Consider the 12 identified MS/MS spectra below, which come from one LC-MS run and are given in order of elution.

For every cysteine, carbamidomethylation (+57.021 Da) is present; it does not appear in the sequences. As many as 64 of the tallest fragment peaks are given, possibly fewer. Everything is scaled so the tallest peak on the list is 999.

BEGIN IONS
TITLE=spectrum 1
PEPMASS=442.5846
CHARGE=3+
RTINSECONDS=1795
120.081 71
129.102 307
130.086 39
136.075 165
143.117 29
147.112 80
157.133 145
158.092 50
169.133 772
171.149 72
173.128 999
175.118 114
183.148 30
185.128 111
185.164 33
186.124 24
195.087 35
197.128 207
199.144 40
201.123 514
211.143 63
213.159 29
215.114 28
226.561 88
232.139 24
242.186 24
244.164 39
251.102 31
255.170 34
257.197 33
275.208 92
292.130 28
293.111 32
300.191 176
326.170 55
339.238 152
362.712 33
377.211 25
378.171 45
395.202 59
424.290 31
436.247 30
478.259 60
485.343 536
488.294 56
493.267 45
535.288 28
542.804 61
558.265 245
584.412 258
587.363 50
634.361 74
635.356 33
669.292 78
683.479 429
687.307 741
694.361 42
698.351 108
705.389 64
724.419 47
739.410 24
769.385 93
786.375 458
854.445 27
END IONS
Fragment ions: {"175.12": "y1 +R", "488.29": "y5", "587.36": "y6 +V", "724.42": "y7 +H", "362.71": "y7^2+", "436.25": "y8^2+ +F", "493.27": "y9^2+ +N", "542.80": "y10^2+ +V", "158.09": "y1-17", "120.08": "imm(F)"}
Best candidate: AGIVNFHVGAGKR, 0.90

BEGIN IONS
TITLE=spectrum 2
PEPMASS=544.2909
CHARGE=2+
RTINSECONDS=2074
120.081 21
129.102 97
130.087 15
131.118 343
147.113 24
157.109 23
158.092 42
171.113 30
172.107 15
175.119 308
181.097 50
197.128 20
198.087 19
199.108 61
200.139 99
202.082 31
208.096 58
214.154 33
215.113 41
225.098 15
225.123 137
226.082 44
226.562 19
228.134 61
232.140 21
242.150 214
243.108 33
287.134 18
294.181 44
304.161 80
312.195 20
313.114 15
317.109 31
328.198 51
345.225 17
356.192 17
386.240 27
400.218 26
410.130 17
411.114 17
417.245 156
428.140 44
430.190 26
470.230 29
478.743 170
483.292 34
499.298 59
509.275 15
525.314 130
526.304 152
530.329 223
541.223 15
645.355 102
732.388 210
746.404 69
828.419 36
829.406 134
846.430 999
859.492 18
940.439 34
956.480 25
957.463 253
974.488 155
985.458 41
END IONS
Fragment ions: {"175.12": "y1 +R", "304.16": "y2 +E", "417.25": "y3 +L", "530.33": "y4 +I", "645.36": "y5 +D", "732.39": "y6 +S", "846.43": "y7 +N", "974.49": "y8 +Q", "242.15": "b2 +IQ", "356.19": "b3 +N", "157.11": "y1-18", "158.09": "y1-17", "287.13": "y2-17", "400.22": "y3-17", "828.42": "y7-18", "829.41": "y7-17", "956.48": "y8-18", "957.46": "y8-17", "478.74": "y8-18^2+", "225.12": "b2-17", "541.22": "b5-17", "214.15": "a2", "328.20": "a3", "202.08": "internal NS", "215.11": "internal QN-28", "243.11": "internal QN", "317.11": "internal NSD", "430.19": "internal NSDI"}
Best candidate: IQNSDILER, 0.99

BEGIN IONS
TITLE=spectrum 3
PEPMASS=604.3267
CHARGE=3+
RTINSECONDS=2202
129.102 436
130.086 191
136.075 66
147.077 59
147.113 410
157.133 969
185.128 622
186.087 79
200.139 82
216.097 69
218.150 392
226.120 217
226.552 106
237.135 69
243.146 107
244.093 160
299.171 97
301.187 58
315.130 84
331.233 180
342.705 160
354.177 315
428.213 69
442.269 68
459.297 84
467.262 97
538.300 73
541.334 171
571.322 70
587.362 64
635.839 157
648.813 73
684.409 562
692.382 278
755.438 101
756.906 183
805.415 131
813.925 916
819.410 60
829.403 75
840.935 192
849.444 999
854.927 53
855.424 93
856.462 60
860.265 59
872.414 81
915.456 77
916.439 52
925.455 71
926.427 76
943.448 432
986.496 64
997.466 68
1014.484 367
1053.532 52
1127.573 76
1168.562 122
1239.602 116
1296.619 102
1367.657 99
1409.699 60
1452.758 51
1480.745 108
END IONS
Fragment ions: {"147.11": "y1 +K", "218.15": "y2 +A", "331.23": "y3 +L", "459.30": "y4 +Q", "684.41": "y6 +PQ", "342.71": "y6^2+", "755.44": "y7 +A", "571.32": "y10^2+ +RET", "635.84": "y11^2+ +E", "692.38": "y12^2+ +I", "756.91": "y13^2+ +E", "813.93": "y14^2+ +N", "849.44": "y15^2+ +A", "185.13": "b2 +IA", "299.17": "b3 +N", "428.21": "b4 +E", "1127.57": "b10", "1480.75": "b13 +PQQ", "129.10": "y1-18", "130.09": "y1-17", "200.14": "y2-18", "442.27": "y4-17", "805.42": "y14-17^2+", "840.94": "y15-17^2+", "157.13": "a2", "186.09": "internal AN", "216.10": "internal NE-28", "226.12": "internal PQ", "244.09": "internal NE", "315.13": "internal ANE", "354.18": "internal PQQ", "467.26": "internal PQQL", "538.30": "internal PQQLA"}
Best candidate: IANEIERETAPQQLAK, 0.99

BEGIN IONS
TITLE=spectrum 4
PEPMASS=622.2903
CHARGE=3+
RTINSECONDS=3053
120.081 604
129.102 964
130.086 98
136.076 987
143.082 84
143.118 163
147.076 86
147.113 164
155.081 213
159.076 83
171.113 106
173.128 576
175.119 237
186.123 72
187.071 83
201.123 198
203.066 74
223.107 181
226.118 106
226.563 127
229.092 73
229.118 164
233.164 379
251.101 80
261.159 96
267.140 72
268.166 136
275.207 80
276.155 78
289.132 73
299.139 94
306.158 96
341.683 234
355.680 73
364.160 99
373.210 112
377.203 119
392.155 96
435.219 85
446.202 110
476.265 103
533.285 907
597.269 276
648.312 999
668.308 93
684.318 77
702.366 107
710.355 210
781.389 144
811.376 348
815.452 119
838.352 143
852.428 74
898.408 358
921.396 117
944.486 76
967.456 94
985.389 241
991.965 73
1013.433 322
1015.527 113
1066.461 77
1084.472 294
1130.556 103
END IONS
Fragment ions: {"175.12": "y1 +R", "306.16": "y2 +M", "476.27": "y4 +GL", "533.29": "y5 +G", "648.31": "y6 +D", "811.38": "y7 +Y", "898.41": "y8 +S", "1013.43": "y9 +D", "1084.47": "y10 +A", "159.08": "b2 +TG", "597.27": "b5 +KYM[Oxidation]", "299.14": "b5^2+", "710.36": "b6 +I", "355.68": "b6^2+", "781.39": "b7 +A", "852.43": "b8 +A", "967.46": "b9 +D", "289.13": "y2-17", "1066.46": "y10-18", "143.08": "internal AA", "143.12": "internal GL-28", "171.11": "internal GL", "186.12": "internal GK", "187.07": "internal AD", "203.07": "internal DS", "223.11": "internal SY-28", "251.10": "internal SY", "136.08": "imm(Y)"}
Best candidate: TGKYM[Oxidation]IAADSYDGGLMR, 0.99
Likely co-fragmented peptide: IDAEIIDTPEK (2+, m/z 622.32): y1 147.11, b2 229.12, y2 276.16, y3 373.21, y6 702.37, y7 815.45, y8 944.49, y9 1015.53, y10 1130.56

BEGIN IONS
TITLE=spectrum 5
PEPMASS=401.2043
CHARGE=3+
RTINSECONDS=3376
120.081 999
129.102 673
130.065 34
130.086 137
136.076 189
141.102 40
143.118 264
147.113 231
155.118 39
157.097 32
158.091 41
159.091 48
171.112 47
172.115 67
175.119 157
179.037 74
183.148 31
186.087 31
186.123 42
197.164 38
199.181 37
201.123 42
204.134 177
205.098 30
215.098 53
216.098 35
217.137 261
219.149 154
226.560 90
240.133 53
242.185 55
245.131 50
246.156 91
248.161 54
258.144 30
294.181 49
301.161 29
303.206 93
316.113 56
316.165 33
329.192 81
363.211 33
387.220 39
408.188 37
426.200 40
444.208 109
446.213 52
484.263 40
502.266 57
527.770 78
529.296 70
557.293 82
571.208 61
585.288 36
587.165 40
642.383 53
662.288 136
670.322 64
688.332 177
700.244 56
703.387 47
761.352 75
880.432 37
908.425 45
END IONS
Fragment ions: {"147.11": "y1 +K", "294.18": "y2 +F", "527.77": "y9^2+", "205.10": "b2 +FG", "908.43": "b8", "129.10": "y1-18", "130.09": "y1-17", "880.43": "a8", "120.08": "imm(F)"}
Best candidate: FGFRGEDVFK, 0.90

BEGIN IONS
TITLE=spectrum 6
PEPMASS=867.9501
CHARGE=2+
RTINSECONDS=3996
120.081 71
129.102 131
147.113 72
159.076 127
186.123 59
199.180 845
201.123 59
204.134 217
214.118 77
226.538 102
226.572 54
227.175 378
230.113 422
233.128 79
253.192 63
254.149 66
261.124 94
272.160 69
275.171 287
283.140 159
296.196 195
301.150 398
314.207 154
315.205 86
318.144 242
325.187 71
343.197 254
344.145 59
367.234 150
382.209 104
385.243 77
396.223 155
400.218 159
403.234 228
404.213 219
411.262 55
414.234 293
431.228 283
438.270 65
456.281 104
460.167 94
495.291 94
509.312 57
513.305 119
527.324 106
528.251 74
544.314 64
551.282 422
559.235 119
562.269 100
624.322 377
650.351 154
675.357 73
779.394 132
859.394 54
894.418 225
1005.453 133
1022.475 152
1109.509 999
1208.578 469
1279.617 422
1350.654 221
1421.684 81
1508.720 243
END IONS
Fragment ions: {"147.11": "y1 +K", "204.13": "y2 +G", "275.17": "y3 +A", "404.21": "y4 +E", "551.28": "y5 +F", "650.35": "y6 +V", "779.39": "y7 +E", "894.42": "y8 +D", "1022.48": "y9 +Q", "1109.51": "y10 +S", "1208.58": "y11 +V", "1279.62": "y12 +A", "1350.65": "y13 +A", "1421.68": "y14 +A", "1508.72": "y15 +S", "227.18": "b2 +LI", "314.21": "b3 +S", "385.24": "b4 +A", "456.28": "b5 +A", "129.10": "y1-18", "186.12": "y2-18", "1005.45": "y9-17", "296.20": "b3-18", "367.23": "b4-18", "438.27": "b5-18", "509.31": "b6-18", "199.18": "a2", "159.08": "internal SA", "201.12": "internal IS", "214.12": "internal AAA", "230.11": "internal SAA", "254.15": "internal ISA-18", "272.16": "internal ISA", "301.15": "internal SAAA", "343.20": "internal ISAA", "344.15": "internal DEV", "460.17": "internal SQDE", "120.08": "imm(F)"}
Best candidate: LISAAAVSQDEVFEAGK, 0.99

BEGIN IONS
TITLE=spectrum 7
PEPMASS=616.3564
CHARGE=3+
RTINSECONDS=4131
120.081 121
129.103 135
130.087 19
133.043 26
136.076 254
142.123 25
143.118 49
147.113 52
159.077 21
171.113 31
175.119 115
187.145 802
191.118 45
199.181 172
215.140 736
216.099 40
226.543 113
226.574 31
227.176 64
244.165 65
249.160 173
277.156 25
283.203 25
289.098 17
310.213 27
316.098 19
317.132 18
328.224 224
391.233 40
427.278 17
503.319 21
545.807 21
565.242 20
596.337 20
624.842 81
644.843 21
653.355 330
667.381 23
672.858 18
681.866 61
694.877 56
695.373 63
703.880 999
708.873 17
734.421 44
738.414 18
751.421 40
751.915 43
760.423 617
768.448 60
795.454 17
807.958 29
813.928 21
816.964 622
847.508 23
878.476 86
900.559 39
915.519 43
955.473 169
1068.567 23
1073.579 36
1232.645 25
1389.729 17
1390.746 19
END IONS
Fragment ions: {"175.12": "y1 +R", "545.81": "y10^2+", "596.34": "y11^2+ +T", "624.84": "y12^2+ +G", "653.36": "y13^2+ +G", "703.88": "y14^2+ +T", "760.42": "y15^2+ +I", "816.96": "y16^2+ +L", "215.14": "b2 +TL", "328.22": "b3 +L", "915.52": "b10", "427.28": "y3-17", "768.45": "y7-17", "1073.58": "y10-17", "644.84": "y13-17^2+", "1389.73": "y14-17", "694.88": "y14-18^2+", "695.37": "y14-17^2+", "751.42": "y15-18^2+", "751.92": "y15-17^2+", "807.96": "y16-18^2+", "310.21": "b3-18", "187.15": "a2", "143.12": "internal AV-28", "159.08": "internal TG", "171.11": "internal AV", "199.18": "internal LL-28", "216.10": "internal TGG", "227.18": "internal LL", "120.08": "imm(F)"}
Best candidate: TLLITGGTGTFGNAVLRR, 0.99

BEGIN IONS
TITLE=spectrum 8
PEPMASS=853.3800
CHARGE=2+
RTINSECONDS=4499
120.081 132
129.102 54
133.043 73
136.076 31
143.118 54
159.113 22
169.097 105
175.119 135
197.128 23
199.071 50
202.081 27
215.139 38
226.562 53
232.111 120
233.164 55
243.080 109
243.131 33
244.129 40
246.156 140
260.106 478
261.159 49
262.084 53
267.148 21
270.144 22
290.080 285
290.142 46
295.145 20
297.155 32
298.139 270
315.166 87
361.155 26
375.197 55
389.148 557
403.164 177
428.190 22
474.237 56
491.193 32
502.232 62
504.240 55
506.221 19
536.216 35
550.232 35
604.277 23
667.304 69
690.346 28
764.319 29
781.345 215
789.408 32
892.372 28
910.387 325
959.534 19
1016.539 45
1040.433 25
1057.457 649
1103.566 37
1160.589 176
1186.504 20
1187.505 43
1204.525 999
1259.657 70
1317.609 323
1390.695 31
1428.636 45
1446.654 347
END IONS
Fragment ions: {"175.12": "y1 +R", "246.16": "y2 +A", "375.20": "y3 +E", "504.24": "y4 +E", "667.30": "y5 +Y", "781.35": "y6 +N", "910.39": "y7 +E", "1057.46": "y8 +F", "1204.53": "y9 +F", "1317.61": "y10 +I", "1446.65": "y11 +E", "260.11": "b2 +VC", "389.15": "b3 +E", "502.23": "b4 +I", "764.32": "y6-17", "892.37": "y7-18", "1040.43": "y8-17", "1186.50": "y9-18", "1187.51": "y9-17", "1428.64": "y11-18", "232.11": "a2", "361.16": "a3", "474.24": "a4", "233.16": "internal IF-28", "261.16": "internal IF", "262.08": "internal CE-28", "267.15": "internal FF-28", "290.08": "internal CE", "295.15": "internal FF", "403.16": "internal CEI", "550.23": "internal CEIF", "120.08": "imm(F)", "133.04": "imm(C(cam))", "136.08": "imm(Y)"}
Best candidate: VCEIFFENYEEAR, 0.99
Likely co-fragmented peptide: SVGAMVGSGGIVAITDDR (2+, m/z 852.93): b3 244.13, b4 315.17, y4 506.22, y6 690.35, y7 789.41, y10 1016.54, y11 1103.57, y12 1160.59, y13 1259.66, y14 1390.70

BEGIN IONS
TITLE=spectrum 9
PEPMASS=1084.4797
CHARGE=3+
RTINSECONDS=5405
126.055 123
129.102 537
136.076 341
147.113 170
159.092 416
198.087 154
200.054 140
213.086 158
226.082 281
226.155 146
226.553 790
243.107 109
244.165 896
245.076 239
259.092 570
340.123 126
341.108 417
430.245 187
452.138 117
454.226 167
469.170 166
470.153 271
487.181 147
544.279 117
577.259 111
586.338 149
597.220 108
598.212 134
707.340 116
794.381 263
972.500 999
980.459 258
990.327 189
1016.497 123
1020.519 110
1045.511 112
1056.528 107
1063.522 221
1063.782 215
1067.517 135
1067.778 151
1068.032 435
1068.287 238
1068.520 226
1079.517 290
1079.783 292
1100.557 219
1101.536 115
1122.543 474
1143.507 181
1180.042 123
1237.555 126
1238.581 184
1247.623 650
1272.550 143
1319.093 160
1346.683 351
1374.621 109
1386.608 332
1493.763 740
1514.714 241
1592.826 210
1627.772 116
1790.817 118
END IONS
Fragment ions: {"147.11": "y1 +K", "244.17": "y2 +P", "430.25": "y3 +W", "544.28": "y4 +N", "707.34": "y5 +Y", "794.38": "y6 +S", "980.46": "y7 +W", "1143.51": "y8 +Y", "1272.55": "y9 +E", "1386.61": "y10 +N", "1514.71": "y11 +K", "1627.77": "y12 +L", "1016.50": "y15^2+ +LQY", "1122.54": "y17^2+ +PD", "1180.04": "y18^2+ +D", "1237.56": "y19^2+ +D", "1319.09": "y20^2+ +Y", "243.11": "b2 +QN", "487.18": "b4 +DE", "129.10": "y1-18", "226.16": "y2-18", "1374.62": "y21-17^2+", "226.08": "b2-17", "340.12": "b3-18", "341.11": "b3-17", "469.17": "b4-18", "470.15": "b4-17", "597.22": "b5-18", "598.21": "b5-17", "990.33": "b8-18", "213.09": "internal DP", "245.08": "internal DE", "454.23": "internal PDLQ", "136.08": "imm(Y)", "159.09": "imm(W)"}
Best candidate: QNDEQYDDPDLQYLKNEYWSYNWPK, 0.99
Likely co-fragmented peptide: IEGNYVFVFQPAEETIGGAK (2+, m/z 1085.05): b5 577.26, y10 972.50, y11 1100.56, y12 1247.62, y13 1346.68, y14 1493.76, y15 1592.83

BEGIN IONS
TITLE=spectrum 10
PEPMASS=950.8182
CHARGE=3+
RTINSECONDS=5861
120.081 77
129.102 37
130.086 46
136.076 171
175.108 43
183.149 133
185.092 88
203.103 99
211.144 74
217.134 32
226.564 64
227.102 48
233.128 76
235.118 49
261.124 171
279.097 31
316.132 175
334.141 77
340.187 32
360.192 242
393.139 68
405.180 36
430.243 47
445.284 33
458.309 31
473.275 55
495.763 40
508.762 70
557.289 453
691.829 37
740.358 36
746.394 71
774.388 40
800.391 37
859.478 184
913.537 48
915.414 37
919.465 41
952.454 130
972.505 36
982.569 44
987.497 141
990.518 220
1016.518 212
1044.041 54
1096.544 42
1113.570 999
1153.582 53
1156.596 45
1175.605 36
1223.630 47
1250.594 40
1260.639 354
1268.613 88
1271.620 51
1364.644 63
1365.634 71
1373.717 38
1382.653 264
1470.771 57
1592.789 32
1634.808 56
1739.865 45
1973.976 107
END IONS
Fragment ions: {"800.39": "y6", "915.41": "y7 +D", "1156.60": "y9 +KL", "1271.62": "y10 +D", "774.39": "y12^2+ +YI", "1634.81": "y13 +S", "1973.98": "y16 +PEI", "987.50": "y16^2+", "1044.04": "y17^2+ +L", "1223.63": "y20^2+ +PYV", "203.10": "b2 +TT", "334.14": "b3 +M", "405.18": "b4 +A", "129.10": "y1-18", "130.09": "y1-17", "185.09": "b2-18", "316.13": "b3-18", "175.11": "a2", "340.19": "internal LPE", "360.19": "internal PYV", "473.28": "internal PYVL", "120.08": "imm(F)", "136.08": "imm(Y)"}
Best candidate: TTMAPYVLPEISYIDKLDYTQNFK, 0.90
Likely co-fragmented peptide: HPINLGNIMYDNPIFPPCTAEAVLR (3+, m/z 951.48): b2 235.12, y4 458.31, b7 746.39, b8 859.48, y8 919.47, b9 990.52, y9 1016.52, y10 1113.57, b10 1153.58, y11 1260.64, b11 1268.61, y12 1373.72, b12 1382.65, y13 1470.77, b14 1592.79

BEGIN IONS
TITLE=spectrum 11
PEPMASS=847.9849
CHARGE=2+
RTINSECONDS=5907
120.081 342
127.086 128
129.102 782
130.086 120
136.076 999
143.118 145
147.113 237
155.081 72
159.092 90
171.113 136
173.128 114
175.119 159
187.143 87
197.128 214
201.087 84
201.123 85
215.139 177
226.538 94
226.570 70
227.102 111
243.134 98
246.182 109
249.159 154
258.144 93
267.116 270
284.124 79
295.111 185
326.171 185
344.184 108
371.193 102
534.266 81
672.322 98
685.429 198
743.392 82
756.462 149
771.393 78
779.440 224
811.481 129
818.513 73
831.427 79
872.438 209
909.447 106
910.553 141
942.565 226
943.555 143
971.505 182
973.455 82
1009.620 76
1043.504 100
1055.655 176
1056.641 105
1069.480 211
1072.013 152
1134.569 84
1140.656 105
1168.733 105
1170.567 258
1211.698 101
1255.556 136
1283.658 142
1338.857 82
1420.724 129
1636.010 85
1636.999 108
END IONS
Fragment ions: {"175.12": "y1 +R", "811.48": "y8", "910.55": "y9 +V", "1009.62": "y10 +V", "1140.66": "y11 +M", "1211.70": "y12 +A", "371.19": "b3 +EQL"}
Best candidate: EQLLAMVVGGIQAPIR, 0.90

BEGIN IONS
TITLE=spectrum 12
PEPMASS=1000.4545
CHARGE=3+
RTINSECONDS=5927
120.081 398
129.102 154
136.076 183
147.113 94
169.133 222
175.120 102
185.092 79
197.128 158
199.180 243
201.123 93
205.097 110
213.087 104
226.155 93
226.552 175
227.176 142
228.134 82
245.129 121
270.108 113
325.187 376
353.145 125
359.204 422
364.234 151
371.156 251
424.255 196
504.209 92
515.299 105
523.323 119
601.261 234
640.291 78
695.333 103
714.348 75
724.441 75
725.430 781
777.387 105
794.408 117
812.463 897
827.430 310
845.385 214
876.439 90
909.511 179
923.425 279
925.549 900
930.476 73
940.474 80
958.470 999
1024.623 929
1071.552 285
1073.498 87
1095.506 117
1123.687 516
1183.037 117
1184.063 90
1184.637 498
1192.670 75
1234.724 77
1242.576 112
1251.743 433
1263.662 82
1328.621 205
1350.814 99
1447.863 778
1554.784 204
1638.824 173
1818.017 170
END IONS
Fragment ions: {"147.11": "y1 +K", "640.29": "y5", "923.43": "y7 +PW", "1095.51": "y9 +AT", "1242.58": "y10 +F", "1183.04": "y19^2+", "205.10": "b2 +FG", "129.10": "y1-18", "504.21": "b5-18", "120.08": "imm(F)", "136.08": "imm(Y)"}
Best candidate: FGTTDIGYFFVEDQHFATPWSNYEK, 0.90

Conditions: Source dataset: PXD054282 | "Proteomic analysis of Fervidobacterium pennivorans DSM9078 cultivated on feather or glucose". The sample material stems from Fervidobacterium pennivorans DSM 9078. For digestion, trypsin was used. Spectrometer: Orbitrap Exploris 480.